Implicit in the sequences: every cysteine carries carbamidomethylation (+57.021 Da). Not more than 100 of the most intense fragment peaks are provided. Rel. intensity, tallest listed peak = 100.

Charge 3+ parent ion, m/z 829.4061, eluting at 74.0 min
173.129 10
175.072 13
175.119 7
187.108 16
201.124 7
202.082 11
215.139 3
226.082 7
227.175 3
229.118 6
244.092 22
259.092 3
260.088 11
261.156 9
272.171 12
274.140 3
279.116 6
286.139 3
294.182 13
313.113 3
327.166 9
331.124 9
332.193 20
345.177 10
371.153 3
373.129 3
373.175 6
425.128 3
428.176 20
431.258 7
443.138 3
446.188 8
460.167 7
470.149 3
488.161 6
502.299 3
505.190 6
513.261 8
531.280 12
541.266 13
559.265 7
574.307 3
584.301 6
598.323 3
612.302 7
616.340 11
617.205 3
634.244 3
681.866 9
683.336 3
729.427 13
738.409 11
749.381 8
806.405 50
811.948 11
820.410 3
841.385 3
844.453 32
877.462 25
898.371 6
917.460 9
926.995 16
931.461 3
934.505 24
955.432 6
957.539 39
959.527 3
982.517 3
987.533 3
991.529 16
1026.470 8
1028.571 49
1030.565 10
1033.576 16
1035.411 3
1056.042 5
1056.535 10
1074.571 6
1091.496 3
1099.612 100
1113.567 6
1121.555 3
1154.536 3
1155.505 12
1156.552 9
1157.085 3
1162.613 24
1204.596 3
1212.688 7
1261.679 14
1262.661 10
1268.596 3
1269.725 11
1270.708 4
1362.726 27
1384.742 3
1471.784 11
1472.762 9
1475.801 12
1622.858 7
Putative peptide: SSSNEEVMFLTVQ[+0.9840]VKGPTQEFK
Estimated probability: 99%
PTMs: deamidation on Q13 | Theoretical neutral mass: 2485.2047 Da | Bond coverage: 15 of 21 | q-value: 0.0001 | From protein: Alpha-2-macroglobulin (A2M, P01023) | Taxon: Homo sapiens
Fragment assignments: [(294.182, "y(2)+"), (749.381, "y(6)+"), (806.405, "y(7)+"), (934.505, "y(8)+"), (1033.576, "y(9)+"), (1162.613, "y(10)+"), (1261.679, "y(11)+"), (1362.726, "y(12)+"), (681.866, "y(12)++"), (1475.801, "y(13)+"), (738.409, "y(13)++"), (1622.858, "y(14)+"), (811.948, "y(14)++"), (877.462, "y(15)++"), (926.995, "y(16)++"), (991.529, "y(17)++"), (1056.042, "y(18)++"), (175.072, "b(2)+"), (505.190, "b(5)+"), (917.460, "y(8)-NH3+"), (982.517, "y(17)-H2O++"), (244.092, "b(3)-H2O+"), (488.161, "b(5)-NH3+"), (617.205, "b(6)-NH3+"), (313.113, "SNE-H2O internal"), (327.166, "PTQ internal"), (331.124, "SNE internal"), (460.167, "SNEE internal"), (1056.535, "y(18)++ 13C")]

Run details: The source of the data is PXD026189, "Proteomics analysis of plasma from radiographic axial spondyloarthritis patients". Sample: Homo sapiens. Recorded for this sample: material: depleted plasma; treatment: adalimumab; clinical group: axial spondyloarthritis, non-responder. The enzyme used for digestion was trypsin. For these measurements the instrument was Q Exactive HF.